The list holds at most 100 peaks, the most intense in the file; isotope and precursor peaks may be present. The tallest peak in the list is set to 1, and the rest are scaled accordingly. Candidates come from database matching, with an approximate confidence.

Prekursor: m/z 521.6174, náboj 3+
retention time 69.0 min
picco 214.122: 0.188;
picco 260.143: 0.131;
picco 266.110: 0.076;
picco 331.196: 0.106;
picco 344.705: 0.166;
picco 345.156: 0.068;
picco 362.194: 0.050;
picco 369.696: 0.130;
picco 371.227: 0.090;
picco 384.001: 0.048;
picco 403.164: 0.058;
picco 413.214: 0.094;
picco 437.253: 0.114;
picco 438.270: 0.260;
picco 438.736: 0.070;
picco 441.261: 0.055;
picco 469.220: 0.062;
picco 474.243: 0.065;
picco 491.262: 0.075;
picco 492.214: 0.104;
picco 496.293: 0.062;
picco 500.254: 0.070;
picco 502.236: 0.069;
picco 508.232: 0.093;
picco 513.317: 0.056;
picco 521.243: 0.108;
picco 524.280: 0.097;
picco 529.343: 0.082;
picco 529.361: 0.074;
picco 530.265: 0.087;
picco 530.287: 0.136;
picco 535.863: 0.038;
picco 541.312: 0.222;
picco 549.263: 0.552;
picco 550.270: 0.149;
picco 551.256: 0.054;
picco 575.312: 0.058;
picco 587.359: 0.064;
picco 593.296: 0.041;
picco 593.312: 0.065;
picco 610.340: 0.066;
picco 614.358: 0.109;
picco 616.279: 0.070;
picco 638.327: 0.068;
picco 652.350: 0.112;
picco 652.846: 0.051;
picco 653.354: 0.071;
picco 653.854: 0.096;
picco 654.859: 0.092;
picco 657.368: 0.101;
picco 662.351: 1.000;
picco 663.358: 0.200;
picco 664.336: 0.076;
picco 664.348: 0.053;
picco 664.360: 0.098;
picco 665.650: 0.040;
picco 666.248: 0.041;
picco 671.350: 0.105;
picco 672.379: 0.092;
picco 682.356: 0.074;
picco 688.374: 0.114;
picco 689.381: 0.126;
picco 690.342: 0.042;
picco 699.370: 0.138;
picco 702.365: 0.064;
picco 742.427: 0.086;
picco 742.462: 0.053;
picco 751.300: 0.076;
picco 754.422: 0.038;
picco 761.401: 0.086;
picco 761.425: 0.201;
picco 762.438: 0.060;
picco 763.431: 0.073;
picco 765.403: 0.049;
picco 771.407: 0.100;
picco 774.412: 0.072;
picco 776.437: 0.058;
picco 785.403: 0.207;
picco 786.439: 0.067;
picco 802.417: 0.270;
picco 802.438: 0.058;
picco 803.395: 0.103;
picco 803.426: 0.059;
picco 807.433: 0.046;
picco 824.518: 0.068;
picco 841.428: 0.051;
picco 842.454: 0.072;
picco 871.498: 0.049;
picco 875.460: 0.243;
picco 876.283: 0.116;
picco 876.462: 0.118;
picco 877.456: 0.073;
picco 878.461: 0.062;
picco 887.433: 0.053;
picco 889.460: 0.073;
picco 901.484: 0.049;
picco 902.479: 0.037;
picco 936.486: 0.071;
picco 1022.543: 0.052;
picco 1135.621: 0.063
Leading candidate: MKPALFNVLC[Carbamidomethyl]EIK
Assignment confidence: very high
Formula: C71H119N17O18S2
Calculated monoisotopic mass: 1561.8360 Da
Explained intensity: 39%
Fragment matches:
260.143  b2
371.227  y3-18
403.164  int LC[Carbamidomethyl]E
513.317  a5
524.280  b5-17
541.312  b5
549.263  y4
550.270  y4 isotope
652.350  y11^2+
652.846  y11^2+ isotope
662.351  y5
663.358  y5 isotope
664.360  y5 2nd isotope
671.350  b6-17
688.374  b6
761.425  y6
785.403  b7-17
802.438  b7
875.460  y7
876.462  y7 isotope
901.484  b8
1022.543  y8
1135.621  y9

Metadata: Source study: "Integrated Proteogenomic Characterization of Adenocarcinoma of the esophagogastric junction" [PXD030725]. The sample derives from Homo sapiens. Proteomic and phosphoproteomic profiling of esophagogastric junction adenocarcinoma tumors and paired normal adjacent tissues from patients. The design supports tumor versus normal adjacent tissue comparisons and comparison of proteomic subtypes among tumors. Conditions of this sample: material: esophagogastric junction tissue. The protease here was trypsin. MS used: autoflex.